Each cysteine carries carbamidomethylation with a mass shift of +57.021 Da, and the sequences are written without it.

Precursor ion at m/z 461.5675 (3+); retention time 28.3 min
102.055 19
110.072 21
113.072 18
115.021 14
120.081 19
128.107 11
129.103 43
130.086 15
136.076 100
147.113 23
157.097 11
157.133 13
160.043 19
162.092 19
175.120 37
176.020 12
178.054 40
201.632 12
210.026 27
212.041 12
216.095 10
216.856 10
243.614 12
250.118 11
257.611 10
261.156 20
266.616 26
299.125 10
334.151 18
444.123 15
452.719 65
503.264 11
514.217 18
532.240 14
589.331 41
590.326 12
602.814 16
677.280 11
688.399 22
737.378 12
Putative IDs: {"[Acetyl]-HHNTYVTNLNK": "85%"}
Mods: acetylation on the N-terminus
Formula: C60H91N19O19
Calculated monoisotopic mass: 1381.6739 Da
Precursor mass error: +4.9 ppm
Matched intensity: 44%
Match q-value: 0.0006
From protein: Superoxide dismutase (KB449_25330, A0ABT6TNJ4)
Position in protein: 31-41
Neutral mass: 1381.681 Da
Matched peaks: [(147.113, "y1+"), (261.156, "y2+"), (589.331, "y5+"), (688.399, "y6+"), (216.095, "b3++"), (266.616, "b4++"), (129.103, "y1-H2O+"), (130.086, "y1-NH3+"), (299.125, "b2-H2O+"), (514.217, "b4-H2O+"), (257.611, "b4-H2O++"), (677.280, "b5-H2O+"), (110.072, "imm(H)"), (136.076, "imm(Y)")]

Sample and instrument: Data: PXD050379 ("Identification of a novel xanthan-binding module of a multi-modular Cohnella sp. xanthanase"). The sample was prepared from Cohnella sp. The sample: strain: 56 VKM B-36720; genome: JAZDQE000000000; material: culture supernatant (secretome); extract: in-gel tryptic digest. Proteins were cut into peptides with trypsin. MS2 spectra: HCD, acquired on Q Exactive HF.